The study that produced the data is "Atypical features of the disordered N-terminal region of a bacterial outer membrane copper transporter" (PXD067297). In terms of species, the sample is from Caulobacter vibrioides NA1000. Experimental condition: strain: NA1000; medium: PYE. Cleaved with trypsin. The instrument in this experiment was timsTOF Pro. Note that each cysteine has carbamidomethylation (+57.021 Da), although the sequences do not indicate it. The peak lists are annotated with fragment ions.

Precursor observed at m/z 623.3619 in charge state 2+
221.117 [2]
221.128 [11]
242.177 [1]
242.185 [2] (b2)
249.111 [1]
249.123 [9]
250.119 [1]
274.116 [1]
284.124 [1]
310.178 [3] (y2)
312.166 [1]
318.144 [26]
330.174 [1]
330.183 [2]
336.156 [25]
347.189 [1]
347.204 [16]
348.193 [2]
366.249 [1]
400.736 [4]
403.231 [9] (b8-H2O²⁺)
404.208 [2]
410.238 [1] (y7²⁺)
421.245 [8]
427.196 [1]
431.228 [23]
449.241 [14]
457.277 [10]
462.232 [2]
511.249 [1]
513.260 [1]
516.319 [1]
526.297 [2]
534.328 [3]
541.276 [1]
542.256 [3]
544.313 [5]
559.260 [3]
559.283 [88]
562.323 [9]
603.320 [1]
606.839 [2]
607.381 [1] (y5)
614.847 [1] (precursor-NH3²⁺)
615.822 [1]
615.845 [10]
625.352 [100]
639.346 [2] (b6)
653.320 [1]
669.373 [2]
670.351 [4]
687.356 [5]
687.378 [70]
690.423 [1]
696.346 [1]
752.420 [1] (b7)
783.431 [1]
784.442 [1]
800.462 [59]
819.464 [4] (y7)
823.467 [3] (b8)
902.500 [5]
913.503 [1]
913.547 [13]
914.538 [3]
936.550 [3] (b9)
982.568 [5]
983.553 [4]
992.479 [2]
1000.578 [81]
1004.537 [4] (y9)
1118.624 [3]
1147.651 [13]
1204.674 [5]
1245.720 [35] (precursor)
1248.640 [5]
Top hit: KLANPDLALYK
Conf.: 90%
Molecular formula: C58H96N14O16; Precursor error: -2.9 ppm; Share of listed intensity explained: 9%; Bonds covered: 6 of 10; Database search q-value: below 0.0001; Taxon: Caulobacter vibrioides; Measured neutral mass: 1244.709 Da